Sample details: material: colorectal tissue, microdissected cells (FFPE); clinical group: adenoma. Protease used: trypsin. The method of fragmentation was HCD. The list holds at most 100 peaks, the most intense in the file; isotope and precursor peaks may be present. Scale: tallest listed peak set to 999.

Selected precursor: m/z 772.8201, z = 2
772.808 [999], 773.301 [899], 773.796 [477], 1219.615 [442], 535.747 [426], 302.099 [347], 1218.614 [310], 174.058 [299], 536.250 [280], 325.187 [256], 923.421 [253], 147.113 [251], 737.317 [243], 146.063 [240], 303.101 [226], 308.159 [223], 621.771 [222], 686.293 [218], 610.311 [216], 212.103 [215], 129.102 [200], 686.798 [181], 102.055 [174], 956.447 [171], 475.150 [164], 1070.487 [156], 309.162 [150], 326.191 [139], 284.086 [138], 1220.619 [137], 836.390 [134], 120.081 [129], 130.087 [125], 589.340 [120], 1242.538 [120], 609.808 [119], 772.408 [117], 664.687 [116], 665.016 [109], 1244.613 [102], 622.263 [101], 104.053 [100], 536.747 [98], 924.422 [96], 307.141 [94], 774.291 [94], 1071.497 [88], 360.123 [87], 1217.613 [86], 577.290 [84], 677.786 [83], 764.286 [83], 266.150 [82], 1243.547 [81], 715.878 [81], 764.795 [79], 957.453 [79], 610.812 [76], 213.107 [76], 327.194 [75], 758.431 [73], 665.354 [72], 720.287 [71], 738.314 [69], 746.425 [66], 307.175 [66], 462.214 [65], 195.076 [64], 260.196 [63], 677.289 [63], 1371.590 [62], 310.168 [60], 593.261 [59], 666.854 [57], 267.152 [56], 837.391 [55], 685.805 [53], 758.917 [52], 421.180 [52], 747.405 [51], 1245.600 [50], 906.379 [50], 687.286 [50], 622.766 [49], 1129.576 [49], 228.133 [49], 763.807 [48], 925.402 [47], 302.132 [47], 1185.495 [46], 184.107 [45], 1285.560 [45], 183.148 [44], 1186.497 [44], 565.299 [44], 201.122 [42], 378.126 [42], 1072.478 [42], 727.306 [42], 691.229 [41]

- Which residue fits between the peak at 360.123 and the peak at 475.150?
  With a residue mass of 115.027, aspartate (D) matches the gap of 115.027.

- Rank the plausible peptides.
  (+42.01)-MEGDFSVC(+57.02)RNC(+57.02)K
Posterior probability: 99%
Other candidates: none

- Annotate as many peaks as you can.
  102.055 [Imm-E] | 104.053 [Imm-M] | 120.081 [Imm-F] | 129.102 [y1-H2O] | 130.087 [y1-NH3] | 146.063 [a1] | 147.113 [y1] | 174.058 [b1] | 284.086 [int EGD-H2O] | 302.099 [int EGD] | 307.141 [y2] | 360.123 [b3] | 462.214 [y7^2+] | 475.150 [b4] | 535.747 [y8^2+] | 536.250 [y8^2+ iso1] | 577.290 [y4] | 593.261 [y9^2+] | 621.771 [y10^2+] | 677.289 [y11-H2O^2+] | 677.786 [y11-NH3^2+] | 686.293 [y11^2+] | 686.798 [y11^2+ iso1] | 720.287 [y5-NH3] | 737.317 [y5] | 738.314 [y5 iso1] | 763.807 [prec-H2O^2+] | 836.390 [y6] | 837.391 [y6 iso1] | 923.421 [y7] | 924.422 [y7 iso1] | 1070.487 [y8] | 1071.497 [y8 iso1] | 1242.538 [y10] | 1243.547 [y10 iso1] | 1371.590 [y11]

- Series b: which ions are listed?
  b1, b3 and b4.

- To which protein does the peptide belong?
  XIAP-associated factor 1 (XAF1, Q6GPH4), residues 1 to 12.

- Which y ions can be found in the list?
  y1, y2, y4, y5, y6, y7, y8, y9, y10 and y11.

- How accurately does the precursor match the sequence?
  theoretical_mz=772.8182; error=+2.5 ppm.